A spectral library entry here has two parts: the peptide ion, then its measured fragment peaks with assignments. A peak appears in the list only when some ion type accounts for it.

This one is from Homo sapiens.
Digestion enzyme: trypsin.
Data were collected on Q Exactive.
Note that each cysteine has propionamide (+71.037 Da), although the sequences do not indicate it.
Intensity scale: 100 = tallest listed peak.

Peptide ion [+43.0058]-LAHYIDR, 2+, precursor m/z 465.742
86.097 100 imm(L/I)
110.071 68 imm(H)
112.087 7 imm(R-NH3)
129.102 55 a1
136.076 5 imm(Y)
157.097 46 b1
175.119 43 y1
181.108 4 AH-CO internal
209.103 12 AH internal
290.145 6 y2
301.128 5 HY internal
365.192 3 b3
387.698 15 y6^2+
403.229 16 y3
566.292 55 y4
703.348 85 y5
774.389 8 y6
P(correct): 0.85

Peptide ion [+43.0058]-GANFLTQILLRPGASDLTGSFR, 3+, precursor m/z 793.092
74.061 3 imm(T)
84.045 5 imm(Q-NH3)
86.097 100 imm(L/I)
87.056 9 imm(N)
101.035 10 b1
101.071 10 imm(Q)
120.081 36 imm(F)
129.066 8 GA internal
144.077 4 a2
172.071 16 b2
175.119 11 y1
186.087 11 AN internal
201.123 16 DL-CO internal
215.138 8 LT internal
229.118 8 DL internal
234.123 8 NF-CO internal
242.149 3 QI internal
262.118 11 NF internal
286.114 45 b3
375.204 3 NFL internal
405.187 7 a4
433.182 37 b4
546.268 4 b5
680.372 4 y6
688.865 12 y13^2+
801.953 8 y15^2+
916.500 7 y17^2+
1263.646 30 y12
1489.806 12 y14
1831.993 17 y17
P(correct): 0.85

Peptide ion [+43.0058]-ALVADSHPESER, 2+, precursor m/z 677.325
60.045 2 imm(S)
70.066 21 imm(P)
72.081 29 imm(V)
84.045 2 imm(E-H2O)
86.097 100 imm(L/I)
87.056 2 a1
102.055 5 imm(E)
110.071 38 imm(H)
112.087 2 imm(R-NH3)
115.051 10 b1
171.112 2 VA internal
175.119 14 y1
200.139 13 a2
217.082 3 ES internal
225.098 5 SH internal
228.134 89 b2
235.118 3 HP internal
284.196 4 LVA internal
286.140 2 VAD internal
299.207 5 a3
327.202 28 b3
373.169 2 VADS internal
377.677 4 y6^2+
391.192 5 y3
421.192 7 y7^2+
478.705 4 y8^2+
520.240 2 y4
563.762 10 y10^2+
617.288 47 y5
620.298 5 y11^2+
754.346 3 y6
841.374 6 y7
956.400 2 y8
1027.442 18 y9
P(correct): 0.85